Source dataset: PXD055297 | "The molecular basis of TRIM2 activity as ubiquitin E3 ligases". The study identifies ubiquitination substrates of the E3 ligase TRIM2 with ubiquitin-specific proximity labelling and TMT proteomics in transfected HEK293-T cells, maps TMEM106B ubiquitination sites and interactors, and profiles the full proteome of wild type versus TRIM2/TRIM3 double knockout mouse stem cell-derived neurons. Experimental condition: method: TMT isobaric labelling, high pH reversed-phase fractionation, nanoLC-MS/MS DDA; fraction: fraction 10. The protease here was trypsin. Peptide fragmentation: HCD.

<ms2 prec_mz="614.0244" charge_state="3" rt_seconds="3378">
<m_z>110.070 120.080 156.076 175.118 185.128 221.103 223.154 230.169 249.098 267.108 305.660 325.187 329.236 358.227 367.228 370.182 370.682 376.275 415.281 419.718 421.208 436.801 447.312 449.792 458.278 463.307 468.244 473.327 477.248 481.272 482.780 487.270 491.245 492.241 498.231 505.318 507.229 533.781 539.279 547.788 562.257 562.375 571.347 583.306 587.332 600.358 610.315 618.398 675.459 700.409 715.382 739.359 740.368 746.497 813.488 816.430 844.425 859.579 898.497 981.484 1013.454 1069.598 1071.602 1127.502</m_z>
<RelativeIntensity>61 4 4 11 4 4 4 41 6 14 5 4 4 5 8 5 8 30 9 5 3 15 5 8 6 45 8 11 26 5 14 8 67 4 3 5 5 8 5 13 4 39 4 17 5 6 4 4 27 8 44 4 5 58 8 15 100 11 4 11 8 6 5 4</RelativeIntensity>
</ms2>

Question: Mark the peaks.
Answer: 376.28 -> y1 | 463.31 -> y2 | 562.38 -> y3 | 675.46 -> y4 | 746.50 -> y5 | 859.58 -> y6 | 358.23 -> b1 | 487.27 -> b2 | 600.36 -> b3 | 715.38 -> b4 | 844.43 -> b5 | 981.48 -> b6 | 491.25 -> b6²⁺ | 547.79 -> b7²⁺ | 583.31 -> b8²⁺ | 223.15 -> y2-H2O²⁺ | 539.28 -> b7-NH3²⁺ | 816.43 -> a5 | 185.13 -> IA internal | 249.10 -> EH-H2O internal | 267.11 -> EH internal | 110.07 -> immonium H | 230.17 -> intact tag

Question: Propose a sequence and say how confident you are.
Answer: [TMT6plex]-QELDEHIAIVSK[TMT6plex] (prob. 99%)

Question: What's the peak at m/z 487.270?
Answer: Peak m/z 487.270 -> b2: the first 2 residues (QE), charge 1+.

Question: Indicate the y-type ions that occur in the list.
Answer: y1, y2, y3, y4, y5 and y6.

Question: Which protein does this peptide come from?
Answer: Probable helicase senataxin (Setx, A2AKX3, Mus musculus), residues 2086 to 2097.